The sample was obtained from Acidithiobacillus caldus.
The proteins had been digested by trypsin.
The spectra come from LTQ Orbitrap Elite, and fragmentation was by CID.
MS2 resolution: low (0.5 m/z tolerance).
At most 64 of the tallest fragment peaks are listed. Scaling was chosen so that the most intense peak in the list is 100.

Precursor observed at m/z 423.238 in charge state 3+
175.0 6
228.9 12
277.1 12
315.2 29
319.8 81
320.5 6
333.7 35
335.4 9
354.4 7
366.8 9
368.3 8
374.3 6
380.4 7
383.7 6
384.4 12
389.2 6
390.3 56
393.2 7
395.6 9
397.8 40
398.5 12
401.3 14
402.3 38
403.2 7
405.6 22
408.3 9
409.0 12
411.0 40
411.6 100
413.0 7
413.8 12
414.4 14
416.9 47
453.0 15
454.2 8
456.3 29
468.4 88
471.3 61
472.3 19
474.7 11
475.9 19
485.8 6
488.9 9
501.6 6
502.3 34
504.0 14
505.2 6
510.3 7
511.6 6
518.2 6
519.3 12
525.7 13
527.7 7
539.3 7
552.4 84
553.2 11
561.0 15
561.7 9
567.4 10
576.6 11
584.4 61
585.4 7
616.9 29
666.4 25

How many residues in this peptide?
It has 11 residues.

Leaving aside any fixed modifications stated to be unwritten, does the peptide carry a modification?
Nope.

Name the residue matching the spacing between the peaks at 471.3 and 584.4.
The distance between the peaks is 113.1, which fits the residue mass of leucine or isoleucine (L/I), 113.1.

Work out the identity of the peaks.
y3 +PAQ 315.2
y4 +R 471.3
y5 +L 584.4
y7^2 +PL 397.8
y8^2 +R 475.9
b4-18 456.3
y4 13C 472.3
y5 13C 585.4

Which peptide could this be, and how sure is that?
1) EGMRPLLRPAQ | 99%